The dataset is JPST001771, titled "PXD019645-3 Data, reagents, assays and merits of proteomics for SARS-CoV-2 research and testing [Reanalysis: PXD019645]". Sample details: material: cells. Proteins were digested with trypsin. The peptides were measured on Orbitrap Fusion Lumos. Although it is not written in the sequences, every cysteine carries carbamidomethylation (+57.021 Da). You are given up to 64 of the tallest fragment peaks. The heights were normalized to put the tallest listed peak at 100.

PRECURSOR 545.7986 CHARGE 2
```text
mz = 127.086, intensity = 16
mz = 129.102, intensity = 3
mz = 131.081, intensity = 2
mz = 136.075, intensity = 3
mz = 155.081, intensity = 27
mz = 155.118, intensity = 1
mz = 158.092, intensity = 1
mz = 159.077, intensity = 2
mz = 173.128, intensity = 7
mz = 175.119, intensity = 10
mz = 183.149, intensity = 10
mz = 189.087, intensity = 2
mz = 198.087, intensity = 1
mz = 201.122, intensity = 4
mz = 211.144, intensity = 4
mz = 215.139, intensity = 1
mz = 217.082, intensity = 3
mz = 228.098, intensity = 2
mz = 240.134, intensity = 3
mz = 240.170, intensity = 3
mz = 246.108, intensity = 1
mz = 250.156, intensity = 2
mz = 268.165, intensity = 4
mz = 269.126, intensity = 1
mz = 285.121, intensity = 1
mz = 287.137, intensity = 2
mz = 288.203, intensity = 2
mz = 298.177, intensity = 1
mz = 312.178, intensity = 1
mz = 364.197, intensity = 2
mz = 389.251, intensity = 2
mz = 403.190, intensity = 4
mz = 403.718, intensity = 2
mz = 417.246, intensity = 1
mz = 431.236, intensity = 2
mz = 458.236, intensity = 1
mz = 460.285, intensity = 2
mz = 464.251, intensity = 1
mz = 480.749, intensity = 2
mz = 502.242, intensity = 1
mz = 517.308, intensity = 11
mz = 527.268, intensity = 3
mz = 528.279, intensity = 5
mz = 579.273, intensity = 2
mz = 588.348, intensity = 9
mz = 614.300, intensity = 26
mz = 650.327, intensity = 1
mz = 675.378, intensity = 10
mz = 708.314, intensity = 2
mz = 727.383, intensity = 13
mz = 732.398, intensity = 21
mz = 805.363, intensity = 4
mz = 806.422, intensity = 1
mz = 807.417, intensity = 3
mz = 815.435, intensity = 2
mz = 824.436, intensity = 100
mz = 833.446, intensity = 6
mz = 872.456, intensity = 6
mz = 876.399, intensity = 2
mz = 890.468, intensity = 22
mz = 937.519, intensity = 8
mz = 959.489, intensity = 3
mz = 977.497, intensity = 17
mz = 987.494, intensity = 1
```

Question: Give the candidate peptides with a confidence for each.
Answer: LSGTGSAGATIR
ID confidence: 0.99
Not ruled out: none

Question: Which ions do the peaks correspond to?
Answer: 890.468 y10+, 732.398 y8+, 977.497 y11+, 517.308 y5+, 175.119 y1+, 675.378 y7+, 588.348 y6+, 173.128 a2+, 872.456 y10-H2O+, 833.446 y9+, 201.122 b2+, 240.134 b3-H2O+, 959.489 y11-H2O+, 815.435 y9-H2O+, 460.285 y4+, 389.251 y3+, 228.098 int. SGT-H2O, 288.203 y2+, 287.137 int. SAGA, 158.092 y1-NH3+, 246.108 int. SGT

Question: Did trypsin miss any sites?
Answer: No missed cleavages.

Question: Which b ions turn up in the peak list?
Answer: b2.